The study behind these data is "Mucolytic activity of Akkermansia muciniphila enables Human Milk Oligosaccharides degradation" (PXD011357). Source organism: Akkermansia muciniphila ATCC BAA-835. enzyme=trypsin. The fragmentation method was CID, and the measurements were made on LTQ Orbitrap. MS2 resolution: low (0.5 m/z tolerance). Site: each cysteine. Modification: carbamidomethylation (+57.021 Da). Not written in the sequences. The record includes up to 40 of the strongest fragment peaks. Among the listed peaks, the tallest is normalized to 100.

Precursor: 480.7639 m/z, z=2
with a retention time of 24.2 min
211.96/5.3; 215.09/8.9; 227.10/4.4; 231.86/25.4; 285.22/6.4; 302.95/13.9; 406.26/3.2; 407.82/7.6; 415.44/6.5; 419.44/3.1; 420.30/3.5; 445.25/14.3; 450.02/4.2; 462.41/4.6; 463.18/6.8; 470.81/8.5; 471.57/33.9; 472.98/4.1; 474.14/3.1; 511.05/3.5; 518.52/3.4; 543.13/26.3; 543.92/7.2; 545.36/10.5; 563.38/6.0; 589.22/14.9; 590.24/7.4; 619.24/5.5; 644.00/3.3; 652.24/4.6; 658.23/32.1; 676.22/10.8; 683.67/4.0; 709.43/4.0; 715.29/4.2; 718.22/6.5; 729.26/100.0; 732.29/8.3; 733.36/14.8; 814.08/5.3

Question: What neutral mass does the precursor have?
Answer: 959.513 Da, found by subtracting 1.00728 from the m/z and multiplying the difference by 2.

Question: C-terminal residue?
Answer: K (lysine).

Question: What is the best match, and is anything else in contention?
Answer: ACAIDLAVK
Assignment confidence: 99%

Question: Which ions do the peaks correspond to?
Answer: 545.36 is y5 | 658.23 is y6 | 729.26 is y7 | 445.25 is y8^2+ | 231.86 is b2 | 302.95 is b3 | 715.29 is b7 | 471.57 is p-18^2+

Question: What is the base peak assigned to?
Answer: The ion y7 accounts for m/z 729.26: the last 7 residues (AIDLAVK), charge 1+.